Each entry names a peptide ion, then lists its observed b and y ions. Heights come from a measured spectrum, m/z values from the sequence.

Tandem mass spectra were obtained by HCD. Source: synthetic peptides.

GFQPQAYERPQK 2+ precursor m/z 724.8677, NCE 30
	[147.113,20] <y1>
	[205.097,160] <b2>
	[333.156,110] <b3>
	[372.224,50] <y3>
	[510.267,40] <y8++>
	[528.325,70] <y4>
	[558.793,859] <y9++>
	[622.823,50] <y10++>
	[629.304,20] <b6>
	[657.368,80] <y5>
	[820.431,150] <y6>
	[891.468,220] <y7>
	[1019.527,80] <y8>
	[1077.511,30] <b9>
	[1116.580,999] <y9>
	[1244.638,20] <y10>

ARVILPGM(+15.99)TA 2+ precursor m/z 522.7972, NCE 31
	[191.103,230] <y2>
	[228.146,30] <b2>
	[325.721,20] <b6++>
	[327.214,20] <b3>
	[338.138,20] <y3>
	[354.232,50] <b7++>
	[427.749,40] <b8++>
	[440.298,180] <b4>
	[478.273,20] <b9++>
	[492.212,280] <y5>
	[553.382,999] <b5>
	[605.296,40] <y6>
	[650.435,10] <b6>
	[707.456,500] <b7>
	[854.492,270] <b8>

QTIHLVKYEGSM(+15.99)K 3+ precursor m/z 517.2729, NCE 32
	[147.113,392] <y1>
	[230.114,176] <b2>
	[294.148,98] <y2>
	[365.657,137] <y6++>
	[381.180,39] <y3>
	[429.705,548] <y7++>
	[438.202,725] <y4>
	[479.239,372] <y8++>
	[480.257,137] <b4>
	[535.781,353] <y9++>
	[567.244,725] <y5>
	[593.341,157] <b5>
	[604.311,588] <y10++>
	[660.853,235] <y11++>
	[692.409,176] <b6>
	[702.353,59] <b12++>
	[711.376,176] <y12++>
	[730.308,999] <y6>
	[858.403,431] <y7>
	[957.471,255] <y8>
	[1070.555,98] <y9>